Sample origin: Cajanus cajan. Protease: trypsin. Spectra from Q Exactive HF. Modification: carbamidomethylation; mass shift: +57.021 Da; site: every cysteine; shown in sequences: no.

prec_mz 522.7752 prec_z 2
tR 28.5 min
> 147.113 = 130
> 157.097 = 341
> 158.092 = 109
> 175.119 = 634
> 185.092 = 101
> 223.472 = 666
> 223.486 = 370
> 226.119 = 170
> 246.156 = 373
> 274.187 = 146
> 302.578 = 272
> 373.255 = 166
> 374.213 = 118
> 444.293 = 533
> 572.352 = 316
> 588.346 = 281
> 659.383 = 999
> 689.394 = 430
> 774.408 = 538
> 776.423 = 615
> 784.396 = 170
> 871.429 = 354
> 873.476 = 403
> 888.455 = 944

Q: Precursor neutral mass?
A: 1043.536 Da, found by subtracting 1.00728 from the m/z and multiplying the difference by 2.

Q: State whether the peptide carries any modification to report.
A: Negative.

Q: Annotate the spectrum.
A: [(158.092, "y1-NH3"), (175.119, "y1"), (246.156, "y2"), (374.213, "y3"), (588.346, "y5"), (689.394, "y6"), (776.423, "y7"), (873.476, "y8")]

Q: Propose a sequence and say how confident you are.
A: GNPSTTLQAR
Reliability: 99%

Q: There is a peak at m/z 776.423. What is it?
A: m/z 776.423, ion y7, the last 7 residues (STTLQAR), charge 1+.

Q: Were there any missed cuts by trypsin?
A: Missed cleavages: none.

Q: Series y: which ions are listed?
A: y1, y2, y3, y5, y6, y7 and y8.